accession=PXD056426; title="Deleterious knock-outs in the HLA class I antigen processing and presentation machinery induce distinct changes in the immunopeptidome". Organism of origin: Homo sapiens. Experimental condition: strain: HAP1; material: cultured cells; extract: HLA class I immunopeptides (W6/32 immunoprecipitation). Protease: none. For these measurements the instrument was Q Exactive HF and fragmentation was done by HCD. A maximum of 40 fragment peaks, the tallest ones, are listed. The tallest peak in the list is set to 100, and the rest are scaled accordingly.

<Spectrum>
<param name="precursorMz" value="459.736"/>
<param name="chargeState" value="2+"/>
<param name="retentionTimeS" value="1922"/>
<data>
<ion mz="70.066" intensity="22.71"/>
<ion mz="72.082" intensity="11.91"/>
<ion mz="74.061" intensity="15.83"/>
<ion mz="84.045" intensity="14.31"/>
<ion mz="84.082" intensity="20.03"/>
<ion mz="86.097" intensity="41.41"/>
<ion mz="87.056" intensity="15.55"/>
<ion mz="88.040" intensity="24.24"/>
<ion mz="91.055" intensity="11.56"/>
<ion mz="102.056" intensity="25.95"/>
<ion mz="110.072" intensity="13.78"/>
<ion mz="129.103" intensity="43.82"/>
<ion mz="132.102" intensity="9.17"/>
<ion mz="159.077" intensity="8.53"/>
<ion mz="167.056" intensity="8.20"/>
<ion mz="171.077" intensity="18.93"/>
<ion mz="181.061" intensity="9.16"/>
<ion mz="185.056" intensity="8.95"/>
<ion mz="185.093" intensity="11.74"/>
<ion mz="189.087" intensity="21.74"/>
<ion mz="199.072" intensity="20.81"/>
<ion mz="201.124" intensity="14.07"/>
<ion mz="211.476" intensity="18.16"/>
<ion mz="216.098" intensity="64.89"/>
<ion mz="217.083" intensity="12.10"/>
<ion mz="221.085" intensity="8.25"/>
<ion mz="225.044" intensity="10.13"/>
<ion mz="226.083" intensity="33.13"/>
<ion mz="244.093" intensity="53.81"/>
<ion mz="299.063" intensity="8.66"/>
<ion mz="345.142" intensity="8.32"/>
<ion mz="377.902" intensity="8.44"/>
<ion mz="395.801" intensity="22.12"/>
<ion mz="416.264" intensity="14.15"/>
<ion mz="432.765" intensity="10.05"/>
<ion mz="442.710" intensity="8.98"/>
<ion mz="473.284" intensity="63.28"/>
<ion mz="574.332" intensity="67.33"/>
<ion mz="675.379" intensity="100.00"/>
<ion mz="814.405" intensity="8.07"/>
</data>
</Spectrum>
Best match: NETTGGARL
Match probability: 0.99
Other candidates: nothing close
PTMs: none; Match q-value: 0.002; From protein: Adhesion G-protein coupled receptor V1 (ADGRV1, Q8WXG9); Protein positions: 2207-2215; Taxon: Homo sapiens
Ions assigned:
y1 132.102
y4 416.264
y5 473.284
y6 574.332
y7 675.379
b2 244.093
b3 345.142
b2-H2O 226.083
a1 87.056
a2 216.098
int TG 159.077
immonium T 74.061
immonium E-H2O 84.045
immonium L/I 86.097
immonium E 102.056